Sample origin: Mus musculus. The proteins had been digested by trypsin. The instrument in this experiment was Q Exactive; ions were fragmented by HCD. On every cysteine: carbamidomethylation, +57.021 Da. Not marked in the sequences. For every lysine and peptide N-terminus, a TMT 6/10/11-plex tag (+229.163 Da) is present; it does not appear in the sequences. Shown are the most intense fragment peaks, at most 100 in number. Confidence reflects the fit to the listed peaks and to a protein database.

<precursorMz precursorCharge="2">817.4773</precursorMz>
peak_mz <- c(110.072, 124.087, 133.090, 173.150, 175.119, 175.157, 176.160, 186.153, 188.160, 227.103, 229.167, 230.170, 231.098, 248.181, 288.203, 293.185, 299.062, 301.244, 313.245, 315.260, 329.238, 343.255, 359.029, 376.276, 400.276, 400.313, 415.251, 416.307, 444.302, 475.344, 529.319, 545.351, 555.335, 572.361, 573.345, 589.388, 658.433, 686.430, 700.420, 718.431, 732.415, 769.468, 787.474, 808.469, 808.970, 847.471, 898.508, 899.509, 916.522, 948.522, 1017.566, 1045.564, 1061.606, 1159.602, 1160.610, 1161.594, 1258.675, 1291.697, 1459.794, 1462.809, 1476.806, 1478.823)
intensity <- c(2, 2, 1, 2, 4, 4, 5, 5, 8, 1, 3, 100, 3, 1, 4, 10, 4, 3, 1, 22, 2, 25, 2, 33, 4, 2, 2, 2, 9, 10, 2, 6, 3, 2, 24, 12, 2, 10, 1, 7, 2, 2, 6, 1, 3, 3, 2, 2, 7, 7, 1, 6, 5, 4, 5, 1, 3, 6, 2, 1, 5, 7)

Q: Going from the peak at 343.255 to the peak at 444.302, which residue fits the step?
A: With a residue mass of 101.048, threonine (T) matches the gap of 101.047.

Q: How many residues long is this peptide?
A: Residue count: 10.

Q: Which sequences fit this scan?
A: ITELTEENVK (secure)

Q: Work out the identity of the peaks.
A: [(376.276, "y1"), (475.344, "y2"), (589.388, "y3"), (718.431, "y4"), (847.471, "y5"), (948.522, "y6"), (1061.606, "y7"), (1291.697, "y9"), (343.255, "b1"), (444.302, "b2"), (573.345, "b3"), (686.430, "b4"), (787.474, "b5"), (916.522, "b6"), (1045.564, "b7"), (1159.602, "b8"), (1258.675, "b9"), (572.361, "y3-17"), (700.420, "y4-18"), (555.335, "b3-18"), (769.468, "b5-18"), (898.508, "b6-18"), (315.260, "a1"), (416.307, "a2"), (545.351, "a3"), (658.433, "a4"), (1017.566, "a7"), (808.469, "prec-18(2+)"), (808.970, "prec-17(2+)"), (231.098, "internal TE"), (230.170, "whole tag"), (899.509, "b6-18 isotope"), (1160.610, "b8 isotope")]

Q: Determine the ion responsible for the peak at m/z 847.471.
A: Ion: y5. m/z: 847.471. Corresponds to the last 5 residues (EENVK), charge 1+.